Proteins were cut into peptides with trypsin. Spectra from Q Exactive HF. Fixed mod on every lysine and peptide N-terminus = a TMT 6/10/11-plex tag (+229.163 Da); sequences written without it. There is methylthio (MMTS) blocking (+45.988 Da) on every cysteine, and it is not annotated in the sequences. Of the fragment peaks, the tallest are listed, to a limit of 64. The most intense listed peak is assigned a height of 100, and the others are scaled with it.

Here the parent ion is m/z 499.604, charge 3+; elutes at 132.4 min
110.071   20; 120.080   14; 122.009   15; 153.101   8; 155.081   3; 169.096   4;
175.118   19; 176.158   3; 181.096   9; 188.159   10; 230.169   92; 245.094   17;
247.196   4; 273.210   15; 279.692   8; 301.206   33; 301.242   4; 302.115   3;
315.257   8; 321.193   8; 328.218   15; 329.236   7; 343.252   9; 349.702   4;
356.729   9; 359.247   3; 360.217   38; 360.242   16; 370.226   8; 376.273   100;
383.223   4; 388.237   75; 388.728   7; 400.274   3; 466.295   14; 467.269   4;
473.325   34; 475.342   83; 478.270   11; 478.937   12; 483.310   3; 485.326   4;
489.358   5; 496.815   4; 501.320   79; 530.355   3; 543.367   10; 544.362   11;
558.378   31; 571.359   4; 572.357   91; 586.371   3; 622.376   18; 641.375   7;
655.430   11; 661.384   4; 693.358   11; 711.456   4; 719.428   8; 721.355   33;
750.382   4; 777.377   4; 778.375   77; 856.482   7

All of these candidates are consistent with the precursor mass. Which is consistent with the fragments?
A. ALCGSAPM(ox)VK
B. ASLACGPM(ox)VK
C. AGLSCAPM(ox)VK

Choose B, ASLACGPM(ox)VK. Matched b and y ions stand at 7 for A, 12 for B and 7 for C.

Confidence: 99%
Annotation:
  155.081 internal GP
  230.169 whole tag
  245.094 internal PM(ox)
  273.210 a1
  301.206 b1
  302.115 internal GPM(ox)
  328.218 y4-CH4SO(2+)
  356.729 y5-CH4SO(2+)
  359.247 y1-NH3
  360.217 y4(2+)
  360.242 a2
  370.226 b2-H2O
  376.273 y1
  388.237 b2
  388.728 y5(2+)
  473.325 a3
  475.342 y2
  478.270 p-CH4SO(3+)
  483.310 b3-H2O
  501.320 b3
  544.362 a4
  558.378 y3-CH4SO
  572.357 b4
  622.376 y3
  655.430 y4-CH4SO
  693.358 a5
  719.428 y4
  721.355 b5
  750.382 a6
  778.375 b6